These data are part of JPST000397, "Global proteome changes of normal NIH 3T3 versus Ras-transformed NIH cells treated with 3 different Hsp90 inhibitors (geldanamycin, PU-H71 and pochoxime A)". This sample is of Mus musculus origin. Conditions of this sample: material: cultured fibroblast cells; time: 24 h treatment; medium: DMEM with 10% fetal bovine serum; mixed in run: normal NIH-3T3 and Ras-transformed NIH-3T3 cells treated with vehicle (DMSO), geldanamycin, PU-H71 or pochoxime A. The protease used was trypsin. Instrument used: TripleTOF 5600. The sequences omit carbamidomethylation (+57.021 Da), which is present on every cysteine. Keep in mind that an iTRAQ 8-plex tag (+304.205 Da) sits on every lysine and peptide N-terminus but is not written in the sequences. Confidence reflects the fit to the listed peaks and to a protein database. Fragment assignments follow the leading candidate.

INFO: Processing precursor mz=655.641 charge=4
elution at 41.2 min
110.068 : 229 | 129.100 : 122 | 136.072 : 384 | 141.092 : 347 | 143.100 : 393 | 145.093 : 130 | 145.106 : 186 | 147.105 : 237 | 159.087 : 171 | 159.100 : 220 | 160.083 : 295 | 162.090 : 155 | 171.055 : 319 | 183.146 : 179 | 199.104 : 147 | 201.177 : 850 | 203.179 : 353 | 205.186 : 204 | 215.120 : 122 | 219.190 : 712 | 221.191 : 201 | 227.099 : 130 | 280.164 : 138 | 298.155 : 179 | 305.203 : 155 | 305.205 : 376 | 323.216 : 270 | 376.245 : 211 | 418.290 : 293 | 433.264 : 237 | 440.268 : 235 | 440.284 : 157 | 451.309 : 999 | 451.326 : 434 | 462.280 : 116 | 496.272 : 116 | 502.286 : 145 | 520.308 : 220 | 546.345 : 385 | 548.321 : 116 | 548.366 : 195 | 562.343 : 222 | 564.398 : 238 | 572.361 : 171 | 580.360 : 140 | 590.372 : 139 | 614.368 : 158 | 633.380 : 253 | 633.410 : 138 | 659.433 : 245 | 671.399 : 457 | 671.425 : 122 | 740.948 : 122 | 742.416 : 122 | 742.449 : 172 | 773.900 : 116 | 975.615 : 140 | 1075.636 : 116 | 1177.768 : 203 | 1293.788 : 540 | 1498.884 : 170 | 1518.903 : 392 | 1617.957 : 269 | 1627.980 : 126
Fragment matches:
451.326	y1 +K
614.368	y2 +Y
671.399	y3 +G
742.449	y4 +A
520.308	b2 +SQ
633.380	b3 +L
1293.788	b6 +LKD
1518.903	b8 +PQ
1617.957	b9 +V
502.286	b2-18
136.072	Imm-Y
Best candidate: SQLLKDPQVLFAGYK (prob. 99%)
Chemical formula: C101[13C]21H199N28[15N]3O31; Monoisotopic mass: 2618.5564 Da; Bonds covered: 9 of 14; Species: Mus musculus; Residues whose order the peaks leave open: S1-Q2, L4-D6, P7-Q8, L10-F11